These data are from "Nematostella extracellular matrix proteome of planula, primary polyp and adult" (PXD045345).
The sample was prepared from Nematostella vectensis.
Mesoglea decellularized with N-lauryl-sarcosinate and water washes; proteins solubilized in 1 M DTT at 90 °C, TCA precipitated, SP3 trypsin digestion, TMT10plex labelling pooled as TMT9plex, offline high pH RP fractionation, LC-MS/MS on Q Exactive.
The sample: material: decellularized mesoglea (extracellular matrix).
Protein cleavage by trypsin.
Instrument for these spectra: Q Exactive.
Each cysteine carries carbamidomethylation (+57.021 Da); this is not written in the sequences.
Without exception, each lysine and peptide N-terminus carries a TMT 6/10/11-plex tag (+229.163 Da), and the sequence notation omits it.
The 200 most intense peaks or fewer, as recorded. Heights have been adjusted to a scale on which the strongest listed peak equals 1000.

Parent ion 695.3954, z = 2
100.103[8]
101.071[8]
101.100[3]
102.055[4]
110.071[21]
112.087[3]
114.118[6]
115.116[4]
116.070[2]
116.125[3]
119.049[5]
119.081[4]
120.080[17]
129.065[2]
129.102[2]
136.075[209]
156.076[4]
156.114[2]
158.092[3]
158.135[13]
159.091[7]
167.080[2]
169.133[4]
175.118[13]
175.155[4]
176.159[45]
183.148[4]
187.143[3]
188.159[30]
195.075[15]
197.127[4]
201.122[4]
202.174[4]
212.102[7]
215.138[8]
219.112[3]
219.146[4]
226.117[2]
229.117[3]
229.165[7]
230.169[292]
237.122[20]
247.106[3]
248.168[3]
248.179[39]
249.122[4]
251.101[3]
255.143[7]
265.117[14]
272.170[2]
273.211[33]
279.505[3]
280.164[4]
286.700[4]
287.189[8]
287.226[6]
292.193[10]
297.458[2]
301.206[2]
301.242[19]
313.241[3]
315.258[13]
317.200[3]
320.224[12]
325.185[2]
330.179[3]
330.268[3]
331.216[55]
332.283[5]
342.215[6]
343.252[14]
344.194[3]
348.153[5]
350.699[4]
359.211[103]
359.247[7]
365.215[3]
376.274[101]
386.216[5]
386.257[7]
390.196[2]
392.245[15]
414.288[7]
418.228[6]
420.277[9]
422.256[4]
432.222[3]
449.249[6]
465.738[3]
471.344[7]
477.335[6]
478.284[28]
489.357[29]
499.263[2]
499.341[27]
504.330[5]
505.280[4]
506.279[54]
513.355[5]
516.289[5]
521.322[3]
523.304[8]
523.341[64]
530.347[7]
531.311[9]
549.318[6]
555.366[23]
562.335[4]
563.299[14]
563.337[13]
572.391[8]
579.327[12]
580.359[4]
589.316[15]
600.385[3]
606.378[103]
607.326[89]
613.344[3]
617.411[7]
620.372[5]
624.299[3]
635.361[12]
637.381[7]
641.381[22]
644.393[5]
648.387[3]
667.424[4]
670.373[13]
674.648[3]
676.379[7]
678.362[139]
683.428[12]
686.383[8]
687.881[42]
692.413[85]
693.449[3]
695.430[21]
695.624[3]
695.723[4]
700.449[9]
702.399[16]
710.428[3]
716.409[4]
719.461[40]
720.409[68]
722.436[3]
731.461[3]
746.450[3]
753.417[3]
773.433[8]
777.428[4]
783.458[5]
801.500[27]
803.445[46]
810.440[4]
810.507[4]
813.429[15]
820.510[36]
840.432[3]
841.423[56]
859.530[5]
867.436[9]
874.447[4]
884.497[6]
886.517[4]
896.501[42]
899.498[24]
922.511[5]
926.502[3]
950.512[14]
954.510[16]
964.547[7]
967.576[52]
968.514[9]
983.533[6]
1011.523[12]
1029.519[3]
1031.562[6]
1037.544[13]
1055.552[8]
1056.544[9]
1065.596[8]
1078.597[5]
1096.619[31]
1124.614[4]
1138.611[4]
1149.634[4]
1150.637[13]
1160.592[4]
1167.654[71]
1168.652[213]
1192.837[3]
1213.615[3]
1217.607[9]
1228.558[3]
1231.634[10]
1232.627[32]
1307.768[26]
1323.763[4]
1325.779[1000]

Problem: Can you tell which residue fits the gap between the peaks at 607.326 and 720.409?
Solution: A difference of 113.083 is observed; it matches leucine or isoleucine (L/I), residue mass 113.084.

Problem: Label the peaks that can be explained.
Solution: {"102.055": "immonium E", "120.080": "immonium F", "230.169": "whole tag", "331.216": "a1", "359.211": "b1", "359.247": "y1-NH3", "376.274": "y1", "478.284": "a2", "506.279": "b2", "516.289": "y6++", "523.341": "y2", "579.327": "a3", "589.316": "b3-H2O", "606.378": "y3-CH4SO", "607.326": "b3", "670.373": "y3", "686.383": "p-H2O++", "692.413": "a4", "702.399": "b4-H2O", "719.461": "y4-CH4SO", "720.409": "b4", "783.458": "y4", "803.445": "b5-CH4SO", "820.510": "y5-CH4SO", "867.436": "b5", "950.512": "b6-CH4SO", "967.576": "y6-CH4SO"}

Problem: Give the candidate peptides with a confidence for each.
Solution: {"EFTIM[Oxidation]FK": 0.99}

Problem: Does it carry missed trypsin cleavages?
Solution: The peptide contains none.

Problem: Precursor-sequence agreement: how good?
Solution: The theoretical m/z is 695.3963, which gives an error of -1.2 ppm.

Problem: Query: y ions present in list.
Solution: y1, y2, y3, y4 and y6.